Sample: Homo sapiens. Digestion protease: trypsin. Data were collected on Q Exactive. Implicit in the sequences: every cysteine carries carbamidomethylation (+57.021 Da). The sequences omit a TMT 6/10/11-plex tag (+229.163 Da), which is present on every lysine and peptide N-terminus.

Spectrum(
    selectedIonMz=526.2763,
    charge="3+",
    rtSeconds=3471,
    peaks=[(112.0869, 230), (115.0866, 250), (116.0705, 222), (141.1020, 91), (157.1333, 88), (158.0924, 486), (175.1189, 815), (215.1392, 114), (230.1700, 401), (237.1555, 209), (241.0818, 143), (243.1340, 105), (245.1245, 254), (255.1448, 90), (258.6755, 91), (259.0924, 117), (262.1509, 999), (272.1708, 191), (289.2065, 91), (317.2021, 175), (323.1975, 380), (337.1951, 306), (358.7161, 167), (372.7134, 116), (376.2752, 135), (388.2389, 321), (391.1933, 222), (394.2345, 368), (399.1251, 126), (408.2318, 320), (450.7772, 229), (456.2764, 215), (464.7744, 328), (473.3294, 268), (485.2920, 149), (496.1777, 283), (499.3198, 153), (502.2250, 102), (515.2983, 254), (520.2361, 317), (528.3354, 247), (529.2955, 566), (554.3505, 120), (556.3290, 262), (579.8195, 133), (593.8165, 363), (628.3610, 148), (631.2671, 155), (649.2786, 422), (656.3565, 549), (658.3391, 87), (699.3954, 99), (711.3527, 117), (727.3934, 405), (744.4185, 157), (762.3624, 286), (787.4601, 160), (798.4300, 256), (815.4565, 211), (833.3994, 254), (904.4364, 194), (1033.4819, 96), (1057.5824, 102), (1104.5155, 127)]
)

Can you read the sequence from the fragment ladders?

Precursor at m/z 526.2763 and 3+, hence neutral mass 1575.807 Da.

In the y series, reading runs from the C-terminus and begins at water plus a proton (19.018):
y1 175.1189: +156.1011 = R
y2 262.1509: +87.0320 = S
y3 391.1933: +129.0424 = E
y4 520.2361: +129.0428 = E
y5 649.2786: +129.0425 = E
y6 762.3624: +113.0838 = L/I
y7 833.3994: +71.0370 = A
y8 904.4364: +71.0370 = A
y9 1033.4819: +129.0455 = E
y10 1104.5155: +71.0336 = A
Difference between MH+ and the last y ion: 472.30 = possibly R + S, after taking off the terminal +229.16 (order not shown)

Reading the b ions from the N-terminus, with a proton (1.007) as the start:
b1 317.2021: +316.1948 = S with the terminal +229.16
b? 744.4185: +427.2164 = a gap, not read here
b? 815.4565: +71.0380 = A
b? 1057.5824: +242.1259 = possibly E + L/I (order not shown)

From b 317.2021, y 1104.5155 and the neutral mass: 156.10 = R

The matching peptide is SRAEAALEEESR; 1575.806 Da is its calculated mass. Telling L from I takes more than these masses.

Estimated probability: 0.99
Fragment ions: 112.0869 -> immonium R-NH3; 158.0924 -> y1-NH3; 175.1189 -> y1; 215.1392 -> LE-CO internal; 230.1700 -> tag ion; 237.1555 -> b2(2+); 241.0818 -> EE-H2O internal; 243.1340 -> LE internal; 245.1245 -> y2-NH3; 259.0924 -> EE internal; 262.1509 -> y2; 289.2065 -> a1; 317.2021 -> b1; 337.1951 -> b4(2+); 372.7134 -> b5(2+); 391.1933 -> y3; 408.2318 -> b6(2+); 456.2764 -> b2-NH3; 464.7744 -> b7(2+); 502.2250 -> y4-H2O; 520.2361 -> y4; 529.2955 -> b8(2+); 593.8165 -> b9(2+); 631.2671 -> y5-H2O; 649.2786 -> y5; 656.3565 -> b4-NH3; 658.3391 -> b10(2+); 727.3934 -> b5-NH3; 744.4185 -> b5; 762.3624 -> y6; 787.4601 -> a6; 798.4300 -> b6-NH3; 815.4565 -> b6; 833.3994 -> y7; 904.4364 -> y8; 1033.4819 -> y9; 1057.5824 -> b8; 1104.5155 -> y10